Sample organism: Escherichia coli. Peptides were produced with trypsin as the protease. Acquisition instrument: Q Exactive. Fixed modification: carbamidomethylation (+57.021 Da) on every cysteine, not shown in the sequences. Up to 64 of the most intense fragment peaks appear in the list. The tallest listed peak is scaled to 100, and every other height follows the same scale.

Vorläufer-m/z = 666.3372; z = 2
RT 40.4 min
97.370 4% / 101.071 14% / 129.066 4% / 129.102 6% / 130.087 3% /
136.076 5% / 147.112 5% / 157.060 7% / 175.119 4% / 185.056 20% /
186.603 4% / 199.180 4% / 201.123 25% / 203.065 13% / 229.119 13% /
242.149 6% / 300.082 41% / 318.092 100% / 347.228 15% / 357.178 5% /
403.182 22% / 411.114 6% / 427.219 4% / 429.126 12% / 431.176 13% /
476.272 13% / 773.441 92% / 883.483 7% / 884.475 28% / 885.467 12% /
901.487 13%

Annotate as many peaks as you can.
147.112 (y1 +K), 347.228 (y3 +SL), 476.272 (y4 +E), 773.441 (y7 +PTV), 901.487 (y8 +Q), 203.065 (b2 +N(+0.98)S), 318.092 (b3 +D), 431.176 (b4 +I), 129.102 (y1-H2O), 130.087 (y1-NH3), 883.483 (y8-H2O), 884.475 (y8-NH3), 185.056 (b2-H2O), 300.082 (b3-H2O), 403.182 (a4), 201.123 (int. TV), 229.119 (int. DI), 242.149 (int. IQ), 357.178 (int. DIQ), 427.219 (int. PTVE), 101.071 (Q immonium)

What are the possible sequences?
N(+0.98)SDIQPTVESLK
Confidence in the match: near certain, 98%

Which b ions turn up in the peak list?
b2, b3 and b4.